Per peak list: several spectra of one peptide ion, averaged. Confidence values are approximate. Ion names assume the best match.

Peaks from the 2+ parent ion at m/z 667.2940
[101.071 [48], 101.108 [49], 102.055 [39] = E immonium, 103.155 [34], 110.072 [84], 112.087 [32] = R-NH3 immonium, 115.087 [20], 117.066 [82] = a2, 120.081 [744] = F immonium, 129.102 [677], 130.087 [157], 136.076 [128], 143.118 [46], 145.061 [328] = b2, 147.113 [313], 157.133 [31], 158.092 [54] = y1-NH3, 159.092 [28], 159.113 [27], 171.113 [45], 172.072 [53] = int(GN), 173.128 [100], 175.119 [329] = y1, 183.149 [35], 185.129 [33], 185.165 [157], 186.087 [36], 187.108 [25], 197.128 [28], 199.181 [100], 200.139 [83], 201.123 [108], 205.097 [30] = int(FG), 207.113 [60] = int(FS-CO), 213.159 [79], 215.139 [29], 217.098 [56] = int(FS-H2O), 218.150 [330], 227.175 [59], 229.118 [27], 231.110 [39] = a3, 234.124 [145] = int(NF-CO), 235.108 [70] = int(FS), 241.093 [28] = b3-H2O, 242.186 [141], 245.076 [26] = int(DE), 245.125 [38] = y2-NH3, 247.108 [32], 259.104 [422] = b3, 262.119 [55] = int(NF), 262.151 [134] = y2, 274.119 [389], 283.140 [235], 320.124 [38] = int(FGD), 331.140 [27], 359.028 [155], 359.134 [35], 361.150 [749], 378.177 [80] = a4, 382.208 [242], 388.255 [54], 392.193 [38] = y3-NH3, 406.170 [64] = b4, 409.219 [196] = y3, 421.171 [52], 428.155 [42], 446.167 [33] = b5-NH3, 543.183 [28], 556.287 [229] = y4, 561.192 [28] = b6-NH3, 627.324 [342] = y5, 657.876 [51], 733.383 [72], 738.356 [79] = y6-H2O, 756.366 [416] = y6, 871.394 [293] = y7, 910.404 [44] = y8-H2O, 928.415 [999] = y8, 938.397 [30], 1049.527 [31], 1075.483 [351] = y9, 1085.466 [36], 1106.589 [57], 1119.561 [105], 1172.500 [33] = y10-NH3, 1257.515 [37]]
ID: SGNFGDEAFFSR
How sure: 0.99
Chemical formula: C59H80N16O20 | Calculated monoisotopic mass: 1332.5735 Da | Matched intensity: 52%

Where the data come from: Source organism: Escherichia coli. The experiment used HCD for fragmentation.